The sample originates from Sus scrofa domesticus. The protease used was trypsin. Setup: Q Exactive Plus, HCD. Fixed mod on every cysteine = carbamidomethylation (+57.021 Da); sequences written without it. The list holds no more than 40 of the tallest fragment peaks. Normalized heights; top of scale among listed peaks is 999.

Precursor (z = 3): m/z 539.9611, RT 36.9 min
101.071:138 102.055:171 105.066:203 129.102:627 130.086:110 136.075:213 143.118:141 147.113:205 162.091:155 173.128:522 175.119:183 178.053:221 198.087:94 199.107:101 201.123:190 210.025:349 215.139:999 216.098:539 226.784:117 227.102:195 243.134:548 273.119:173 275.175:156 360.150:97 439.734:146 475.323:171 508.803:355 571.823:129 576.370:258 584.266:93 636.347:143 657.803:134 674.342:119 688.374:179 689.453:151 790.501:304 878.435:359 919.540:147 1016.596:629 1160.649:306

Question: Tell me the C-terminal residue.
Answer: K, lysine.

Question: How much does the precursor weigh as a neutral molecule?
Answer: In daltons, 1616.861, from (m/z − 1.00728) × 3.

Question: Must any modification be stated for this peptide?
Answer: None to report.

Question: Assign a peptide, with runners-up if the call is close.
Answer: LESQGSPETLTSLKK (almost certain, 99%)

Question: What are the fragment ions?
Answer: imm(Q) (101.071) | imm(E) (102.055) | y1-H2O (129.102) | y1-NH3 (130.086) | y1 (147.113) | internal SL-CO (173.128) | internal SQ-H2O (198.087) | internal PE-CO (199.107) | internal SL (201.123) | a2 (215.139) | internal SQ (216.098) | internal PE (227.102) | b2 (243.134) | internal SQG (273.119) | internal SQGS (360.150) | y4 (475.323) | y9^2 (508.803) | y11-H2O^2 (571.823) | y5 (576.370) | b6-H2O (584.266) | y12-NH3^2 (636.347) | y13^2 (688.374) | y6 (689.453) | y7 (790.501) | y8 (919.540) | y9 (1016.596) | y11 (1160.649)